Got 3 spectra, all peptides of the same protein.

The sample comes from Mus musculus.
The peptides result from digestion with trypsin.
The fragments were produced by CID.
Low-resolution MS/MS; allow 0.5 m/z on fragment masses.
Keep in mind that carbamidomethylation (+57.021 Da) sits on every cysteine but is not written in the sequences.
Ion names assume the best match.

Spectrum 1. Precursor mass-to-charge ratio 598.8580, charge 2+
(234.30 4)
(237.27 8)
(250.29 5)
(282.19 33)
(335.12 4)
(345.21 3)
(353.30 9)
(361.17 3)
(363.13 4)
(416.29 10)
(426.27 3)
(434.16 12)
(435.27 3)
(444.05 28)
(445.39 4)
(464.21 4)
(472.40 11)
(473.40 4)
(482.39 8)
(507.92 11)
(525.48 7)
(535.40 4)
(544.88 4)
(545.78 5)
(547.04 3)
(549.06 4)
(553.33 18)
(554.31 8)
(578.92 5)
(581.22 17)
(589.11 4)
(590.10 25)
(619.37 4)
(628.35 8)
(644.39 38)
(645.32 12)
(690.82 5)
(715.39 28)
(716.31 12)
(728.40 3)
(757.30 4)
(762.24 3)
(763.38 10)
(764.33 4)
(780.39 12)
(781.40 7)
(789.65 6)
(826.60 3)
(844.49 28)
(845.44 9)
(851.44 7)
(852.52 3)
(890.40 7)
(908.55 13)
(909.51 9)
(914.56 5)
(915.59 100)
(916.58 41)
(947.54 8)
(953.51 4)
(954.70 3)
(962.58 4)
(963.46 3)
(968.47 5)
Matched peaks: y2 = 250.29 | y4 = 434.16 | y6 = 644.39 | y7 = 715.39 | y8 = 844.49 | y9 = 915.59 | b2 = 282.19 | b3 = 353.30 | b4 = 482.39 | b5 = 553.33 | b7 = 763.38 | b9 = 947.54 | y4-H2O = 416.29 | y8-H2O = 826.60 | b3-H2O = 335.12 | b4-H2O = 464.21 | b5-H2O = 535.40 | parent-H2O^2+ = 590.10 | y4 M+1 = 435.27 | b5 M+1 = 554.31 | y6 M+1 = 645.32 | y7 M+1 = 716.31 | b7 M+1 = 764.33 | y8 M+1 = 845.44 | y9 M+1 = 916.58
Possible sequences: {"FK(+6)AEAPLPSPK(+6)": 0.99}

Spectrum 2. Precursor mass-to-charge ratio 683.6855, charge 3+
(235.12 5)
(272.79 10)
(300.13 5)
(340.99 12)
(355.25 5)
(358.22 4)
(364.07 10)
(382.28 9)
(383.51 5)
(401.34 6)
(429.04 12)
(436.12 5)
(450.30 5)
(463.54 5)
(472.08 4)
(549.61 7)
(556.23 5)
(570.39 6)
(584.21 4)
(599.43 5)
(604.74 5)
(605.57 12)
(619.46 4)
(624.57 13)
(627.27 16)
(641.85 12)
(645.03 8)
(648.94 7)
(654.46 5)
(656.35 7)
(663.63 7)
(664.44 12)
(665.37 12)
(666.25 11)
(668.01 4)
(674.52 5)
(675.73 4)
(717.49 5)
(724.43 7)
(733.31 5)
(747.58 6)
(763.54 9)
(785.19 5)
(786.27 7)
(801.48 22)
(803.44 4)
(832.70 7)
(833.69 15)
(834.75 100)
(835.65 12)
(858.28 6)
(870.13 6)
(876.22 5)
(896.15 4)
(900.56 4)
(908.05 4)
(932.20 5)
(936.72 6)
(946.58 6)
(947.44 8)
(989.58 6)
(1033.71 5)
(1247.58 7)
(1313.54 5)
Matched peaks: y4 = 450.30 | y5 = 549.61 | y6 = 664.44 | y7 = 763.54 | y9 = 989.58 | y15^2+ = 786.27 | y16^2+ = 834.75 | y17^2+ = 908.05 | b2 = 235.12 | b3 = 382.28 | b17^2+ = 900.56 | b3-H2O = 364.07 | b6-H2O = 665.37 | b8-H2O^2+ = 429.04
Possible sequences: {"FSM(ox)PGFK(+6)GEGPEVDVSLPK(+6)": 0.95, "FSMP(ox)GFK(+6)GEGPEVDVSLPK(+6)": 0.05}

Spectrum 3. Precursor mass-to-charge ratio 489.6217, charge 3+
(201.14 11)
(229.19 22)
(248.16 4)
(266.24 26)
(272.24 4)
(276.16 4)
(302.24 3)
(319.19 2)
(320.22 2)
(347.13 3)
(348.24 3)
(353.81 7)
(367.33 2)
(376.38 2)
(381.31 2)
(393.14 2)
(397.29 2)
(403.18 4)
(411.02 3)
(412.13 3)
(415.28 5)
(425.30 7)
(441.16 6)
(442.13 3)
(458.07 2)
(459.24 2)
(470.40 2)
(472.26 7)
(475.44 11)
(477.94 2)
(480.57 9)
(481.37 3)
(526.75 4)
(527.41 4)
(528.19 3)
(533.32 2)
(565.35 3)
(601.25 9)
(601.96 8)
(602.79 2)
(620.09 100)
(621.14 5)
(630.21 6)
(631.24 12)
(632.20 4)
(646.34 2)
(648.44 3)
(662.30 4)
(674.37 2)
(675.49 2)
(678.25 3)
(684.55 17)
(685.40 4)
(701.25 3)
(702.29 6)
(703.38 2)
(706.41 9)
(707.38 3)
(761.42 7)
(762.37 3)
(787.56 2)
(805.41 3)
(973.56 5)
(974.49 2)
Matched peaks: y2 = 266.24 | y4 = 480.57 | y6 = 706.41 | y6^2+ = 353.81 | y7 = 805.41 | y11^2+ = 620.09 | y12^2+ = 684.55 | b2 = 229.19 | b4 = 415.28 | b6 = 662.30 | b7 = 761.42 | b11^2+ = 601.25 | a2 = 201.14 | y4 M+1 = 481.37 | y6 M+1 = 707.38 | b7 M+1 = 762.37
Possible sequences: {"VEGEIK(+6)VPEVDIK(+6)": 0.99}

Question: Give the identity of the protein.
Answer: AHNAK nucleoprotein (Ahnak, E9Q616).